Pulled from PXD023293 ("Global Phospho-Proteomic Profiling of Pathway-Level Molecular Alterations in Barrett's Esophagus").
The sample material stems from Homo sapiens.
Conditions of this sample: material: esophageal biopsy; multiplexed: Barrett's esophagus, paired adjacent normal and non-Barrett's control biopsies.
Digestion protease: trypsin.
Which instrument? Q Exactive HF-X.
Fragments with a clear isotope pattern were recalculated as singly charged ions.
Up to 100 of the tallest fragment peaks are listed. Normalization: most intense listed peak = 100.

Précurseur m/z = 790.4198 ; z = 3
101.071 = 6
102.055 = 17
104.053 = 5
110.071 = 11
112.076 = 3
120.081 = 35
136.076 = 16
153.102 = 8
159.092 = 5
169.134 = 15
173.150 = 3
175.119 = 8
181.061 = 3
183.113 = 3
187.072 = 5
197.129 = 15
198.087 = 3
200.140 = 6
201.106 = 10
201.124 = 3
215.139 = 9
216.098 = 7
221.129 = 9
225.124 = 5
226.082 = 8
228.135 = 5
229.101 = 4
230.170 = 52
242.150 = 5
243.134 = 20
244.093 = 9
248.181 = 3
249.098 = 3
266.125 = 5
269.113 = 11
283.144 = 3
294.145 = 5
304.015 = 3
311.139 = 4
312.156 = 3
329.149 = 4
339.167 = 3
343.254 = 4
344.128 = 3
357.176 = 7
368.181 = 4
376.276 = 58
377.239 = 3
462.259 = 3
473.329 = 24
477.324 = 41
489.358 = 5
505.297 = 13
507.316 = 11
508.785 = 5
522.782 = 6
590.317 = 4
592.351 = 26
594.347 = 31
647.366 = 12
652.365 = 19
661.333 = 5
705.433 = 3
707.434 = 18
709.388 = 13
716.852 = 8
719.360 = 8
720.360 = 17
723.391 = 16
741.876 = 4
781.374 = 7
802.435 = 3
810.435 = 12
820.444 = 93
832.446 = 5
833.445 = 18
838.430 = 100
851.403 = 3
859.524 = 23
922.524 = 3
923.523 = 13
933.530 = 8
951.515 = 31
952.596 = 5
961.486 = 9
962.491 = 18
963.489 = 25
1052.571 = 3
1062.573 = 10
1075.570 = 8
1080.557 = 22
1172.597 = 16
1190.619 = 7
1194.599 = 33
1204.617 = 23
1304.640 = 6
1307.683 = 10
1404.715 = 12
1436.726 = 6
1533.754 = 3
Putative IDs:
1. [TMT6plex]-FGAFGEIENIELPMDTK[TMT6plex], probability 99%
Modifications: a TMT 6/10/11-plex tag on the N-terminus and a TMT 6/10/11-plex tag on K17; Theoretical neutral mass: 2368.2390 Da; Bond coverage: 15 of 16; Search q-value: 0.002; Species: Homo sapiens; Termini: one end was not made by the enzyme; Order not fixed by the main ion series: G2-A3
Identified fragments:
m/z 376.276: y1 +K[TMT6plex]
m/z 477.324: y2 +T
m/z 592.351: y3 +D
m/z 723.391: y4 +M
m/z 820.444: y5 +P
m/z 933.530: y6 +L
m/z 1062.573: y7 +E
m/z 377.239: b1 +[TMT6plex]-F
m/z 505.297: b3 +GA
m/z 652.365: b4 +F
m/z 709.388: b5 +G
m/z 838.430: b6 +E
m/z 951.515: b7 +I
m/z 1080.557: b8 +E
m/z 1194.599: b9 +N
m/z 1307.683: b10 +I
m/z 1436.726: b11 +E
m/z 802.435: y5-H2O
m/z 522.782: y7-H2O++
m/z 810.435: a6
m/z 923.523: a7
m/z 187.072: GE internal
m/z 200.140: NI-CO internal
m/z 201.106: PM-CO internal
m/z 215.139: EI-CO internal
m/z 216.098: EN-CO internal
m/z 225.124: EI-H2O internal
m/z 226.082: EN-H2O internal
m/z 228.135: NI internal
m/z 229.101: PM internal
m/z 243.134: EI internal
m/z 244.093: EN internal
m/z 339.167: IEN-H2O internal
m/z 344.128: PMD internal
m/z 357.176: IEN internal
m/z 102.055: immonium E
m/z 104.053: immonium M
m/z 120.081: immonium F
m/z 230.170: cleaved tag